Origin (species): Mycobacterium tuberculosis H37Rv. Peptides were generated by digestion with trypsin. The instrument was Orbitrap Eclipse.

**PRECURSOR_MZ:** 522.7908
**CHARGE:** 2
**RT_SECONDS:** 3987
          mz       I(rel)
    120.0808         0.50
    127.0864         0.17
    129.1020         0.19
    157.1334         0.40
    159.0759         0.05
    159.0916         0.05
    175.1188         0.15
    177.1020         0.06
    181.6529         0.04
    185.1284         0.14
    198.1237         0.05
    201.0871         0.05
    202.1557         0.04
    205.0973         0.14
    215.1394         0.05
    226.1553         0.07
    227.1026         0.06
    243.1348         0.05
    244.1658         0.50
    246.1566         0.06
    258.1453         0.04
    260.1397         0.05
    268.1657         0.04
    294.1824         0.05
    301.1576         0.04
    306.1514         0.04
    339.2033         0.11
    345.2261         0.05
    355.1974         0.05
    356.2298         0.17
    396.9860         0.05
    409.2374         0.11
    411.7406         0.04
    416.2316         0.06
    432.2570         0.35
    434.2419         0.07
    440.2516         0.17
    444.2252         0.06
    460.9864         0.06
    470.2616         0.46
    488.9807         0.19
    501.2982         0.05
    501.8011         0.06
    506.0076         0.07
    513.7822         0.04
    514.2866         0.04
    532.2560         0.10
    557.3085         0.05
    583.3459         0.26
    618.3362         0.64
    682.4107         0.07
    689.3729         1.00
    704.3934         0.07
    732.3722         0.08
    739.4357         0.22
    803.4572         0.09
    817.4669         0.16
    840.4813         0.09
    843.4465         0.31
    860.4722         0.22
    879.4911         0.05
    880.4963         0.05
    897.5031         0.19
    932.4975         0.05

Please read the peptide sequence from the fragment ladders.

The precursor, m/z 522.7908 with charge state 2+, has neutral mass 1043.567 Da.

Here is the y series, read from the C-terminus and starting from water plus a proton (19.018):
y2 244.1658: +225.1480 = maybe K + P; order not shown
y4 470.2616: +226.0958 = maybe E + P; order not shown
y5 583.3459: +113.0843 = L/I
y6 682.4107: +99.0648 = V
y7 739.4357: +57.0250 = G
y8 840.4813: +101.0456 = T
y9 897.5031: +57.0218 = G
Beyond the last y ion, up to the whole peptide (MH+): 147.07 = F

Sequence with mass gaps: FGTGVL[gap 226.0958][gap 225.1480]. Any L could be I.

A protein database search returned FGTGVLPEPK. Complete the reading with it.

226.0958: PE, 226.095 by calculation
225.1480: PK, 225.148 by calculation
Total: 1043.565 Da calculated, 1043.567 Da from the precursor.

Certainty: 0.99
Labelled peaks:
y2: 244.1658
imm. F: 120.0808
y4: 470.2616
y5: 583.3459
y7: 739.4357
y1-H2O: 129.1020
y9: 897.5031
y9-H2O 2+: 440.2516
b2: 205.0973
y8: 840.4813
y6: 682.4107
y2-H2O: 226.1553
b5-H2O: 444.2252
a2: 177.1020
b6-H2O: 557.3085
y3-H2O: 355.1974
y9-H2O: 879.4911
TGV internal: 258.1453
p-H2O 2+ 13C: 514.2866
p-H2O 2+: 513.7822
y8-H2O 2+: 411.7406